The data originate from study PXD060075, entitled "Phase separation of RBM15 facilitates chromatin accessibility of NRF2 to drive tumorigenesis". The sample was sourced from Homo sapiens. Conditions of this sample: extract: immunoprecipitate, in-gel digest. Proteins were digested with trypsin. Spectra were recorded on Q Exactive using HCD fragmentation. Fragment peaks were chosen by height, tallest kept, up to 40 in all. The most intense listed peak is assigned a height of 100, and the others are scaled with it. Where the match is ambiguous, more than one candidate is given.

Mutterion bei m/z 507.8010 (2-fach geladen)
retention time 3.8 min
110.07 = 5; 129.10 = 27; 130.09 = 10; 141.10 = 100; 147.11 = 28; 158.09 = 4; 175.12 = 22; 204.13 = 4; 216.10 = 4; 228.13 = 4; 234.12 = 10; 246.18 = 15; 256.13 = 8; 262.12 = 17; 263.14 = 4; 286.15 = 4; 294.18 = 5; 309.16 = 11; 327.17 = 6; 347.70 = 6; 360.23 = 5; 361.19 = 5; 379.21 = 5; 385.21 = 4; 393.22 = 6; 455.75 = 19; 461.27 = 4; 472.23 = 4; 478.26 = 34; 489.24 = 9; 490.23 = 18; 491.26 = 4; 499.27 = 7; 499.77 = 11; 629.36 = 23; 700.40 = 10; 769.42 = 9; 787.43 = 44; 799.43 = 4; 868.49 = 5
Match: KQ[+0.9840]KPAVTNK 45%; or something else 55%
Fragment matches: y1 147.11, y4 461.27, y6 629.36, b8 868.49, y1-H2O 129.10, y1-NH3 130.09